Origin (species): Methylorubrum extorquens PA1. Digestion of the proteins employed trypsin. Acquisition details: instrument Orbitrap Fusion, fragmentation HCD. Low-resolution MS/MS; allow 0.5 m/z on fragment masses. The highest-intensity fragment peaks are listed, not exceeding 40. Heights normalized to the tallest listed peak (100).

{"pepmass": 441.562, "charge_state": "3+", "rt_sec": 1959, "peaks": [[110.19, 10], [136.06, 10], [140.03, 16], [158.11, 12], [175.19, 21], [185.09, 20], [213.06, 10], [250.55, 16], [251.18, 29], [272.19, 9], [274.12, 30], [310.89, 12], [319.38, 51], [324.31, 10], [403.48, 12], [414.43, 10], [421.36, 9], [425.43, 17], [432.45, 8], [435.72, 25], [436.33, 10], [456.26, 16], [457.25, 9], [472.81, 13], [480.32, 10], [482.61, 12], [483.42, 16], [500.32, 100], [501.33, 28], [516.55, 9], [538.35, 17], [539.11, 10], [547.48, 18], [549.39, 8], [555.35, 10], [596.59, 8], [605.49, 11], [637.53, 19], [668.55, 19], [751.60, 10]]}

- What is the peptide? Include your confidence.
  QTEDVLHPEVR
Confidence: 99%
Lower-ranked matches: none close

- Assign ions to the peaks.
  {"175.19": "y1", "274.12": "y2", "500.32": "y4", "637.53": "y5", "319.38": "y5^2+", "425.43": "y7^2+", "547.48": "y9^2+", "158.11": "y1-NH3", "456.26": "b4-H2O", "555.35": "b5-H2O", "403.48": "y3 or b7-H2O^2+", "435.72": "p-H2O^3+", "110.19": "immonium H", "501.33": "y4 iso1"}

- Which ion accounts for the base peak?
  At m/z 500.32 the ion is y4, which denotes the last 4 residues (PEVR), charge 1+.

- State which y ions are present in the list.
  y1, y2, y4, y5, y7 and y9.